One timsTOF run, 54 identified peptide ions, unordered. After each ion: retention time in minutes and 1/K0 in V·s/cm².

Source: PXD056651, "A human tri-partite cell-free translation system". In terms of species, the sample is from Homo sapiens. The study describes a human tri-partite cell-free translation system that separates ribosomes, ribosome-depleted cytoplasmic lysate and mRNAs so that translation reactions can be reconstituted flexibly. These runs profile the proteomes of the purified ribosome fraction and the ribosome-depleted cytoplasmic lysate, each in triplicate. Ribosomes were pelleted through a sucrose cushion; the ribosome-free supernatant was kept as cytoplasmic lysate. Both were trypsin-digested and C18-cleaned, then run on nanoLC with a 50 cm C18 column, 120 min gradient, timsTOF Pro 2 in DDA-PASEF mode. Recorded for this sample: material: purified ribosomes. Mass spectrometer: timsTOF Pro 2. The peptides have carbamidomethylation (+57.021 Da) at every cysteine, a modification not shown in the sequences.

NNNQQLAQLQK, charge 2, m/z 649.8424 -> 1/K0 0.930, RT 26.5 min
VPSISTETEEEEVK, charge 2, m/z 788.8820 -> 1/K0 1.033, RT 44.5 min
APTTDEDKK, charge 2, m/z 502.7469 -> 1/K0 0.800, RT 4.9 min
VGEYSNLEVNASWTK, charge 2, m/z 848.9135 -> 1/K0 1.072, RT 65.3 min
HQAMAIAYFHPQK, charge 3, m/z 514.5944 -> 1/K0 0.835, RT 43.4 min
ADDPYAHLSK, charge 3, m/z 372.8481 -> 1/K0 0.705, RT 22.5 min
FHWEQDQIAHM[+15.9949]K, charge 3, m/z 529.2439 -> 1/K0 0.813, RT 34.2 min
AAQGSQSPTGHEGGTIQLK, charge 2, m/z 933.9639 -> 1/K0 1.159, RT 26.8 min
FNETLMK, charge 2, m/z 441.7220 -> 1/K0 0.773, RT 37.6 min
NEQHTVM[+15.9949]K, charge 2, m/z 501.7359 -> 1/K0 0.803, RT 4.9 min
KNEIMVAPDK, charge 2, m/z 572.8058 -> 1/K0 0.860, RT 24.9 min
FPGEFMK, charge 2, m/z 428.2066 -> 1/K0 0.756, RT 52.8 min
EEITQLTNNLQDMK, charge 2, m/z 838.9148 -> 1/K0 1.075, RT 69.8 min
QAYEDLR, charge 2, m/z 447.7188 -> 1/K0 0.818, RT 22.2 min
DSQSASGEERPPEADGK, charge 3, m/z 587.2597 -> 1/K0 0.795, RT 13.8 min
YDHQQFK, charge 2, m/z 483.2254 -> 1/K0 0.786, RT 10.1 min
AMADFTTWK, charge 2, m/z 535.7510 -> 1/K0 0.836, RT 61.9 min
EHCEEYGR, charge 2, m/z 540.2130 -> 1/K0 0.861, RT 8.9 min
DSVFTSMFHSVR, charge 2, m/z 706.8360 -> 1/K0 1.035, RT 76.7 min
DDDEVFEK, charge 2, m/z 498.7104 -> 1/K0 0.813, RT 29.6 min
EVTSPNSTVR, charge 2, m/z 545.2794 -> 1/K0 0.848, RT 16.2 min
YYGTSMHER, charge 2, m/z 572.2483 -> 1/K0 0.905, RT 14.5 min
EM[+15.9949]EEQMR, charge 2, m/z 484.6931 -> 1/K0 0.803, RT 9.5 min
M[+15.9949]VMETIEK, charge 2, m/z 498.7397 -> 1/K0 0.793, RT 27.8 min
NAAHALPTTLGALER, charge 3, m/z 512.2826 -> 1/K0 0.828, RT 58.1 min
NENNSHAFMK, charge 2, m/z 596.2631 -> 1/K0 0.893, RT 13.2 min
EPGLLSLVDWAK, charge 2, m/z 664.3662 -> 1/K0 0.960, RT 104.4 min
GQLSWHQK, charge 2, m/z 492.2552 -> 1/K0 0.837, RT 18.1 min
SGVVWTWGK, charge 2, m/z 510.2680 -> 1/K0 0.790, RT 66.8 min
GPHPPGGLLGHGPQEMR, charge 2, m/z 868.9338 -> 1/K0 1.065, RT 39.4 min
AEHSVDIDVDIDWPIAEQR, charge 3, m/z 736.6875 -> 1/K0 0.855, RT 87.4 min
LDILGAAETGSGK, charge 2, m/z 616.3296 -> 1/K0 0.930, RT 61.1 min
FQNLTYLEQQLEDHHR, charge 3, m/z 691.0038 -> 1/K0 0.909, RT 69.7 min
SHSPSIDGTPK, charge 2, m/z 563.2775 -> 1/K0 0.864, RT 14.3 min
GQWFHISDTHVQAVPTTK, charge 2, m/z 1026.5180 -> 1/K0 1.188, RT 59.4 min
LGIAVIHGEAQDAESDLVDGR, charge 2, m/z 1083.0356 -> 1/K0 1.229, RT 70.7 min
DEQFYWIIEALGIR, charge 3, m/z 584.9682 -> 1/K0 0.842, RT 105.8 min
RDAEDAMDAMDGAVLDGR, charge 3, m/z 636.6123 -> 1/K0 0.920, RT 64.3 min
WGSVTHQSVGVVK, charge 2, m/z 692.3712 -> 1/K0 0.981, RT 35.9 min
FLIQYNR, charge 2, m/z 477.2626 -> 1/K0 0.809, RT 53.5 min
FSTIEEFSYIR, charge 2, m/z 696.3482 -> 1/K0 0.958, RT 79.1 min
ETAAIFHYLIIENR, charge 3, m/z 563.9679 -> 1/K0 0.802, RT 86.8 min
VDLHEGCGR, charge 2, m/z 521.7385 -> 1/K0 0.856, RT 13.8 min
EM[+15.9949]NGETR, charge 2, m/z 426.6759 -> 1/K0 0.743, RT 0.8 min
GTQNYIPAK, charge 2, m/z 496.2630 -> 1/K0 0.804, RT 26.1 min
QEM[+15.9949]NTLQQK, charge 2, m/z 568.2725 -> 1/K0 0.886, RT 10.0 min
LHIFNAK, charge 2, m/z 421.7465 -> 1/K0 0.792, RT 30.5 min
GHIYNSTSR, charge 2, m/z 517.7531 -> 1/K0 0.866, RT 8.9 min
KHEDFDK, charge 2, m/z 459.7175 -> 1/K0 0.760, RT 6.0 min
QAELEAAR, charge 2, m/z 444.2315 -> 1/K0 0.808, RT 15.9 min
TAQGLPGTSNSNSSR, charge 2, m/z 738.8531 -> 1/K0 0.971, RT 19.5 min
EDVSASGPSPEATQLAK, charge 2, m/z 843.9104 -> 1/K0 1.036, RT 41.9 min
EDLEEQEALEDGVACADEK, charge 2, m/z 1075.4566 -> 1/K0 1.202, RT 59.0 min
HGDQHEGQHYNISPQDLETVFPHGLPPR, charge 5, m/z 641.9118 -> 1/K0 0.946, RT 74.6 min